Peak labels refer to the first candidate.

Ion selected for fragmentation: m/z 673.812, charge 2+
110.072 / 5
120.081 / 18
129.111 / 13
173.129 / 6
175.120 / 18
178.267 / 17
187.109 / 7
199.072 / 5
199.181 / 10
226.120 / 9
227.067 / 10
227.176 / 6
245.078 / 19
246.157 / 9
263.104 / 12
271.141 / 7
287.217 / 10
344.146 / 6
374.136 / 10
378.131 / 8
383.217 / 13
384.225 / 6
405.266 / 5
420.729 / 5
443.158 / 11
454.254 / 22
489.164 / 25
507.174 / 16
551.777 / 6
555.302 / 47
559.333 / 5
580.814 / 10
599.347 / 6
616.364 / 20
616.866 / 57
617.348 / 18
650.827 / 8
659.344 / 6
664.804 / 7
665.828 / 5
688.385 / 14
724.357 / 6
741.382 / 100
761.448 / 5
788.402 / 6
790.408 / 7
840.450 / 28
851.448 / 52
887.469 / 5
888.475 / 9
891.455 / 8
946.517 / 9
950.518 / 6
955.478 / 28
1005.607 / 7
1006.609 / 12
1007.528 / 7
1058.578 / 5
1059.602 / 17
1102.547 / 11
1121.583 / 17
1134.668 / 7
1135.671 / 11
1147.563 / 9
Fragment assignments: 175.120 = y1, 246.157 = y2, 383.217 = y3, 454.254 = y4, 555.302 = y5, 741.382 = y6, 840.450 = y7, 420.729 = y7++, 955.478 = y8, 1102.547 = y9, 551.777 = y9++, 245.078 = b2, 507.174 = b4, 724.357 = y6-NH3, 227.067 = b2-H2O, 374.136 = b3-H2O, 489.164 = b4-H2O, 664.804 = precursor-H2O++, 263.104 = DF internal, 378.131 = DFD internal, 110.072 = Imm-H, 120.081 = Imm-F
Rank 1: EDFDVWTAHAR
Chance of being right: 99%
Lower-ranked matches: n/a
Mods: none
Chemical formula: C60H83N17O19
Calculated monoisotopic mass: 1345.6051 Da
Share of listed intensity explained: 48%
Cleavages seen: 9 of 10
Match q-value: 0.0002
Measured neutral mass: 1345.609 Da

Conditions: Organism: Rhizobium etli CFN 42. Sample details: strain: CFN42; material: bacteroids from root nodules; setting: symbiosis with Phaseolus vulgaris; time: 18 days post-inoculation. Proteolysis was carried out with trypsin. The instrument in this experiment was LTQ; ions were fragmented by HCD.